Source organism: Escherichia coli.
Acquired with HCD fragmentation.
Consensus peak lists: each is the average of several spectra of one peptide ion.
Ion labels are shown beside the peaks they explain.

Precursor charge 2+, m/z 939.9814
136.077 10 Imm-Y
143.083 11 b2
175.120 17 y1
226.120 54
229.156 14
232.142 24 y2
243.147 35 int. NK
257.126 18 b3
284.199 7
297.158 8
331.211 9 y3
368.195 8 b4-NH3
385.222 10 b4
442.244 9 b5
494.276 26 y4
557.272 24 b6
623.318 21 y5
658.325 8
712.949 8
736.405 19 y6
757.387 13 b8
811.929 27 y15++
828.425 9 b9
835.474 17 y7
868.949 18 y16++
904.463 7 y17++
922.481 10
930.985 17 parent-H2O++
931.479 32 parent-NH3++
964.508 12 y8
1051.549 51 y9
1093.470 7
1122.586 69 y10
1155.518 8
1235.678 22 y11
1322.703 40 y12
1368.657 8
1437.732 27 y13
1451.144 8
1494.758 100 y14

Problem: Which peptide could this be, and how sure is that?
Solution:
#1 AANKGDSLASEVIEYVGR: 0.99

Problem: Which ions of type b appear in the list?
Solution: b2, b3, b4, b5, b6, b8 and b9.

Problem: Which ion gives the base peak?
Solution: The peak at m/z 1494.758 is assigned to y14, which represents the last 14 residues (GDSLASEVIEYVGR), charge 1+.